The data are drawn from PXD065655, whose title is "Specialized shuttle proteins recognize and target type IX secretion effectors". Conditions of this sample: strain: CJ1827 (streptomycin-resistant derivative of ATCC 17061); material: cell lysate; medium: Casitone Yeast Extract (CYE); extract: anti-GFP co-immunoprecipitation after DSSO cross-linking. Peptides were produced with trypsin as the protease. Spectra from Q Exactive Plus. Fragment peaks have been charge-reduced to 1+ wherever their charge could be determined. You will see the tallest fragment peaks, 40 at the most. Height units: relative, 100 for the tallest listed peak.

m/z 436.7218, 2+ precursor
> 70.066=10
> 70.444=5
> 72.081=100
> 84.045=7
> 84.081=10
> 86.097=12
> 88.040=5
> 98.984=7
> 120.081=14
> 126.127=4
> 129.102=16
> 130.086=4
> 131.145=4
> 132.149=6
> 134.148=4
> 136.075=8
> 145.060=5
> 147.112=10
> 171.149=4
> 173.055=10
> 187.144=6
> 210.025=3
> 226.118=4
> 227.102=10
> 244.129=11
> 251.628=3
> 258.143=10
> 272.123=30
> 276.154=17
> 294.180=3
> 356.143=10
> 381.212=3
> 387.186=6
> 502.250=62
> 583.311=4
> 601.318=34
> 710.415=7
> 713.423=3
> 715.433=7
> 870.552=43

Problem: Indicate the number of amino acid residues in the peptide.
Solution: The peptide has 8 residues.

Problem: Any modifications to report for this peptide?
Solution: No.

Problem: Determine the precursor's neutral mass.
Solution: 871.429 Da, calculated as (m/z − 1.00728) × 2.

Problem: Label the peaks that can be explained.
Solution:
147.112  y1 +K
276.154  y2 +E
502.250  y4 +PE
251.628  y4++
601.318  y5 +V
173.055  b2 +DG
272.123  b3 +V
129.102  y1-H2O
130.086  y1-NH3
258.143  y2-H2O
387.186  y3-H2O
583.311  y5-H2O
88.040  a1
145.060  a2
244.129  a3
227.102  internal PE
356.143  internal PEE
70.066  P immonium
72.081  V immonium
84.045  E-H2O immonium
84.081  K-NH3 immonium

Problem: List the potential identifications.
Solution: DGVVPEEK 0.99

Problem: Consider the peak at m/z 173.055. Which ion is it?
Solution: Peak m/z 173.055 -> b2: the first 2 residues (DG), charge 1+.

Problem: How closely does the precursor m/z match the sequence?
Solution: Calculated m/z: 436.7216; error: +0.4 ppm.

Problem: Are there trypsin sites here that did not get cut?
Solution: Zero.